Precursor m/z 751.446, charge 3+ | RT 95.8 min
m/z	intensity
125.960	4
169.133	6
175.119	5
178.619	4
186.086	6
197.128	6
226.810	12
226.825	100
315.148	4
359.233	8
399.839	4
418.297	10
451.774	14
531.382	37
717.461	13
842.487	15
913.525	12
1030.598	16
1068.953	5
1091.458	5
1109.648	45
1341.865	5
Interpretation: [+304.2071]-LLWQGAGLPVAPWVALTR
Estimated confidence: very likely
Mods: a TMTpro tag on the N-terminus
Molecular formula: C102[13C]7H171N25[15N]2O24
Bonds covered: 8 of 17
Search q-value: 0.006
Measured neutral mass: 2251.316 Da
Order not shown by the fragments: Q4-G7, P9-V10, P12-T17
Fragment matches: int PV-CO 169.133; y1 175.119; int QG 186.086; int PV 197.128; b1 418.297; b2 531.382; b3 717.461; y7 842.487; y8 913.525; b7 1030.598; y10 1109.648

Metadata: The digest was prepared with trypsin. MS instrument: Orbitrap Fusion Lumos.